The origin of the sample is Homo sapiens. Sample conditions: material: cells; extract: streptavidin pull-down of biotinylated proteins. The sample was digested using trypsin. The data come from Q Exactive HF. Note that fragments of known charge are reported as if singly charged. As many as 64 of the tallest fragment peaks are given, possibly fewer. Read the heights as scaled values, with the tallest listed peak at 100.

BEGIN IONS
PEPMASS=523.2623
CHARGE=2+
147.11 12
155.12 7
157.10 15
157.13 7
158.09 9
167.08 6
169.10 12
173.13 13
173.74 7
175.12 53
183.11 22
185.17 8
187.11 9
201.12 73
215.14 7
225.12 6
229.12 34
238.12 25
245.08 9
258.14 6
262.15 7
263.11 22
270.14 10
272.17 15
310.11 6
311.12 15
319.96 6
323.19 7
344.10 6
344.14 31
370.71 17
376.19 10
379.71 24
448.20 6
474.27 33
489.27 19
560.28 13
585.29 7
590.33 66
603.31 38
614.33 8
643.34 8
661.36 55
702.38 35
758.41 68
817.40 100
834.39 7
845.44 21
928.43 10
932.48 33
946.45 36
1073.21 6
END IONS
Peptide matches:
  VEDVEALDR - 0.99
Formula: C43H72N12O18; Monoisotopic mass: 1044.5088 Da; Matched intensity: 43%; Bonds covered: 6 of 8; From protein: Glycogen phosphorylase, brain form (PYGB, P11216); Position in protein: 716-724; Observed mass: 1044.510 Da
Annotated peaks: 175.12 y1, 474.27 y4, 603.31 y5, 702.38 y6, 817.40 y7, 946.45 y8, 229.12 b2, 344.14 b3, 158.09 y1-NH3, 928.43 y8-H2O, 201.12 a2, 245.08 internal ED